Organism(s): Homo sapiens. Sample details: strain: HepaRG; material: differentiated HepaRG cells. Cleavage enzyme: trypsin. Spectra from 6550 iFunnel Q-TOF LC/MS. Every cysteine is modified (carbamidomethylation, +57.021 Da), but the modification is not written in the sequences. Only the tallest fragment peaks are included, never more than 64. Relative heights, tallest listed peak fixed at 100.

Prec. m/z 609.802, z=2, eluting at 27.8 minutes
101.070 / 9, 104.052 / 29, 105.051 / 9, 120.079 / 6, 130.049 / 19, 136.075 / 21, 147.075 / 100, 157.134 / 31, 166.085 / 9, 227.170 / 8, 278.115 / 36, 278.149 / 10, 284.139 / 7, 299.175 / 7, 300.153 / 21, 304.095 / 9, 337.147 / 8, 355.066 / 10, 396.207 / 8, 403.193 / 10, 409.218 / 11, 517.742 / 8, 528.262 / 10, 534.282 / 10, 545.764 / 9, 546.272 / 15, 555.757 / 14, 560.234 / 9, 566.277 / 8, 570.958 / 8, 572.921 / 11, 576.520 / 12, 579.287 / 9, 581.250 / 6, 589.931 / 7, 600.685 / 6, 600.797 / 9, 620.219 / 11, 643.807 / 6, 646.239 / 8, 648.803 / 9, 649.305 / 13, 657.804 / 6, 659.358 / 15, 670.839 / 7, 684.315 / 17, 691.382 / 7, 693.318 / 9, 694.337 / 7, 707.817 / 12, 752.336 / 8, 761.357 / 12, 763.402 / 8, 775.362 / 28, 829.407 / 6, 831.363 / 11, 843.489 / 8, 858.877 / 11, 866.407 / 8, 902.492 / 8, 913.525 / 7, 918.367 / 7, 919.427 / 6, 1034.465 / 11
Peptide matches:
1) ALDMEIHAYR: moderate
Precursor neutral mass: 1217.589 Da
Annotation: 104.052 = immonium M, 136.075 = immonium Y, 157.134 = a2, 300.153 = b3, 409.218 = y3, 528.262 = y4-H2O, 546.272 = y4, 560.234 = b5, 600.797 = prec-H2O++, 659.358 = y5, 1034.465 = y8